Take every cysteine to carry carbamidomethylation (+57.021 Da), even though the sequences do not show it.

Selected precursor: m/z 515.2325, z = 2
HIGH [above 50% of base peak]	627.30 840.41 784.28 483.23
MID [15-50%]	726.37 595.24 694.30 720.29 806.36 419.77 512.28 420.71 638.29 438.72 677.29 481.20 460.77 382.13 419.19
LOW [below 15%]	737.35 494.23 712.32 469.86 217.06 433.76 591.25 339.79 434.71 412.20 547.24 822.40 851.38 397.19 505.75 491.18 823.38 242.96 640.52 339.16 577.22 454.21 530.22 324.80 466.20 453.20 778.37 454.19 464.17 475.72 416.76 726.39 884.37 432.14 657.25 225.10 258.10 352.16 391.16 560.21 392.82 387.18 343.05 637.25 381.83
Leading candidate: [+42.0106]-M[+15.9949]NVDHEVK
Confidence: high
Modifications: acetylation on the N-terminus and oxidation on M1; Molecular formula: C42H68N12O16S; Monoisotopic mass: 1028.4597 Da; Backbone bonds with an ion: 5 of 7; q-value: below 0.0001; Measured neutral mass: 1028.450 Da
Fragment matches:
512.28 y4+
627.30 y5+
726.37 y6+
840.41 y7+
420.71 y7++
784.28 b6+
822.40 y7-H2O+
823.38 y7-NH3+
412.20 y7-NH3++
339.16 b3-CH4SO+
454.19 b4-CH4SO+
483.23 precursor-CH4SO++
352.16 VDH internal

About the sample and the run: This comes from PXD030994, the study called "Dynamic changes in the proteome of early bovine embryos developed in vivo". Source organism: Bos taurus. Conditions of this sample: strain: Holstein (donor dams); material: pooled embryos; setting: developed in vivo; time: 8-12 cell stage. The sample was digested using trypsin. These spectra were measured on timsTOF Pro.